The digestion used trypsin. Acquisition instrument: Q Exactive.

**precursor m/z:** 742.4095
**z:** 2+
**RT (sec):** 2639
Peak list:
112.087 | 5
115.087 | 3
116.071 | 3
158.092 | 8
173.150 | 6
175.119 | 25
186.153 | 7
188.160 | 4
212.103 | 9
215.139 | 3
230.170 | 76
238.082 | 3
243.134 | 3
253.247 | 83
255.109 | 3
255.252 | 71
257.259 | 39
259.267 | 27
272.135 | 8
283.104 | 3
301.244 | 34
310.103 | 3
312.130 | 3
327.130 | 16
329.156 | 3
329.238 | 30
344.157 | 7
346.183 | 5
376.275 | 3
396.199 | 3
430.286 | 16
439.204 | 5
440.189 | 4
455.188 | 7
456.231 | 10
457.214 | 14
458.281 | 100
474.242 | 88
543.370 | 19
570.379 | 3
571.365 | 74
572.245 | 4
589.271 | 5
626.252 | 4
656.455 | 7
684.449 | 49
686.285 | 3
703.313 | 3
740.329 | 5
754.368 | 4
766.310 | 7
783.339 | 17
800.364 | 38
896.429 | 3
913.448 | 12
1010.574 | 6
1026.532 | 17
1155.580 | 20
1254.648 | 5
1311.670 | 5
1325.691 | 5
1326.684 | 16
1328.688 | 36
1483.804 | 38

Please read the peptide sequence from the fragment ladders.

The 2+ precursor ion, m/z 742.4095, has neutral mass 1482.804 Da.

y-ion series, C-terminus onward, starting at 19.018 (water plus a proton):
y1 175.119: +156.101 = R
y3 346.183: +171.064 = maybe G + N; order not shown
y4 474.242: +128.059 = Q
y5 589.271: +115.029 = D
y6 703.313: +114.042 = N
y7 800.364: +97.051 = P
y8 913.448: +113.084 = L/I
y9 1026.532: +113.084 = L/I
y10 1155.580: +129.048 = E
Going from the last y ion to the whole peptide (MH+): 328.23 = V with the terminal +229.16

Reading from the N-terminal end, the b series starts at a proton (1.007):
b1 329.238: +328.231 = V with the terminal +229.16
b2 458.281: +129.043 = E
b3 571.365: +113.084 = L/I
b4 684.449: +113.084 = L/I
b? 1010.574: +326.125 = possibly Y + Y

That gives [TMT6plex]-VELLPNDQ[171.064 Da]R; these steps do not settle the rest. I and L are not distinguished.

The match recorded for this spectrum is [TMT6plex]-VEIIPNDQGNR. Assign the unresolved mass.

GN accounts for the 171.064 gap (calc. 171.064).
Total: 1482.799 Da calculated, 1482.804 Da from the precursor.

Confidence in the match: 99%
Fragment assignments: y1 175.12; y3 346.18; y4 474.24; y5 589.27; y6 703.31; y7 800.36; y8 913.45; y9 1026.53; y10 1155.58; b1 329.24; b2 458.28; b3 571.37; b4 684.45; b7 1010.57; y1-NH3 158.09; y2-NH3 272.14; y3-NH3 329.16; y4-H2O 456.23; y4-NH3 457.21; y5-NH3 572.25; y6-NH3 686.29; y7-NH3 783.34; y8-NH3 896.43; a1 301.24; a2 430.29; a3 543.37; a4 656.46; p 1483.80; internal PN 212.10; internal EI-CO 215.14; internal EI 243.13; internal PND 327.13; internal PNDQ 455.19; internal PNDQGN 626.25; Imm-R-NH3 112.09; intact tag 230.17